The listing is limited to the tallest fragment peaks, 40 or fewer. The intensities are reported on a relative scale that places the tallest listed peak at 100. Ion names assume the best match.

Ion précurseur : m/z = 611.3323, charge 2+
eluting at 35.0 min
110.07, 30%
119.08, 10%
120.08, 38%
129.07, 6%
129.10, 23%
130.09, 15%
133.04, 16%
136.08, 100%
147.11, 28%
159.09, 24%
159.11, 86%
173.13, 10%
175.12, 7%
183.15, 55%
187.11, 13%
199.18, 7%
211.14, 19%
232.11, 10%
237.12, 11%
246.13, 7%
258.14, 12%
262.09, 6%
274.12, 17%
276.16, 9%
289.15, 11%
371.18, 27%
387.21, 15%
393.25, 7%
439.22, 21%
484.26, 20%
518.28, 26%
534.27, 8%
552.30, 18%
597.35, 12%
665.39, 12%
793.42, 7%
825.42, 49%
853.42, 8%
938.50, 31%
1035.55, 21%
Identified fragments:
imm(Y) 136.08
a2 159.11
PL-CO internal 183.15
y6 825.42
y7 938.50
y1 147.11
PLC[+57.0215] internal 371.18
y8^2 518.28
y1-H2O 129.10
y3 439.22
y8 1035.55
PLC[+57.0215]I internal 484.26
PL internal 211.14
y4 552.30
LC[+57.0215] internal 274.12
imm(C(cam)) 133.04
y1-NH3 130.09
LC[+57.0215]I internal 387.21
b2 187.11
PLC[+57.0215]IL internal 597.35
y5 665.39
y2-H2O 258.14
y2 276.16
LC[+57.0215]-CO internal 246.13
Putative IDs: {"SVPLC[+57.0215]ILYEK": "99%"}
Mods: carbamidomethylation on C5
Formula: C56H92N12O16S
Bond coverage: 8 of 9
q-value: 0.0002
Protein: Protein-glutamine gamma-glutamyltransferase 2 (TGM2, P21980)
Residues the ladder does not order: S1-V2

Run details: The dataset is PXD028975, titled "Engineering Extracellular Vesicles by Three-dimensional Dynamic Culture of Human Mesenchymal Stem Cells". Sample source (organism): Homo sapiens. Sample details: strain: primary bone marrow mesenchymal stem cells; material: extracellular vesicles from conditioned medium; treatment: 3D dynamic aggregate culture; medium: alpha-MEM with 10% EV-depleted fetal bovine serum; extract: PEG precipitation, S-trap digest, high pH reversed-phase fractionation. enzyme=trypsin. The spectra were recorded on Q Exactive HF.